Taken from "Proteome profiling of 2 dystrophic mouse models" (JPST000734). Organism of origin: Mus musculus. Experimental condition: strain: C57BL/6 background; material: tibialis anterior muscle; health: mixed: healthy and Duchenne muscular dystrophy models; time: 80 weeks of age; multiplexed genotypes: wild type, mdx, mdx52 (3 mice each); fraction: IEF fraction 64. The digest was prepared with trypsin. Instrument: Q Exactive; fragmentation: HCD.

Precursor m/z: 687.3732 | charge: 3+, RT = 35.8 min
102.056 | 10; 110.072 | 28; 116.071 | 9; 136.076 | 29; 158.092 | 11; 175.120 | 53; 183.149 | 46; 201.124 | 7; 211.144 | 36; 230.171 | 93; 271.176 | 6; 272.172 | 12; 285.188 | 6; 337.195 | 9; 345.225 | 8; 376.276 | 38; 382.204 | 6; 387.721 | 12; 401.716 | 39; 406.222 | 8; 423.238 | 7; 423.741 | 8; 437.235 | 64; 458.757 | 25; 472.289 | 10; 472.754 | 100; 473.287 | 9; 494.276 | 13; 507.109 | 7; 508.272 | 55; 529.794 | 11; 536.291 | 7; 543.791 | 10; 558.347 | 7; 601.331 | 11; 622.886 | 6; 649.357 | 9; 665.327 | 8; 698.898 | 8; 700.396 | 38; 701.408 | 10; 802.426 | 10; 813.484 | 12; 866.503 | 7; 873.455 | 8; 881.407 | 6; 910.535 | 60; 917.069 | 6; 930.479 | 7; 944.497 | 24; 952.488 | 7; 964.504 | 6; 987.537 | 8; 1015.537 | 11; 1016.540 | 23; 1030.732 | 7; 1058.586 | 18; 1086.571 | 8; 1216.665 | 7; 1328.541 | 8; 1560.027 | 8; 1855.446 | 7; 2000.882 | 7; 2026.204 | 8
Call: [TMT6plex]-RSAEEAAAAPLVETM[Oxidation]LR
Conf.: almost certain, 99%
Other possibilities: n/a
Formula: C84[13C]4H151N24[15N]O29S
Theoretical neutral mass: 2059.0935 Da
Error: +2.1 ppm
Intensity explained: 59%
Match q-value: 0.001
Protein: Carnosine synthase 1 (Carns1, Q6ZPS2)
Taxon: Mus musculus
Observed mass: 2059.098 Da
Residues whose order the peaks leave open: R1-E4, P10-V12, T14-L16
Identified fragments: 175.120 [y(1)]; 536.291 [y(4)]; 665.327 [y(5)]; 337.195 [b(4)(2+)]; 802.426 [b(5)]; 401.716 [b(5)(2+)]; 873.455 [b(6)]; 437.235 [b(6)(2+)]; 944.497 [b(7)]; 472.754 [b(7)(2+)]; 1015.537 [b(8)]; 508.272 [b(8)(2+)]; 1086.571 [b(9)]; 543.791 [b(9)(2+)]; 158.092 [y(1)-NH3]; 271.176 [y(2)-NH3]; 472.289 [y(4)-CH4SO]; 601.331 [y(5)-CH4SO]; 700.396 [y(6)-CH4SO]; 813.484 [y(7)-CH4SO]; 910.535 [y(8)-CH4SO]; 987.537 [a(8)]; 1058.586 [a(9)]; 102.056 [imm E]; 230.171 [whole tag]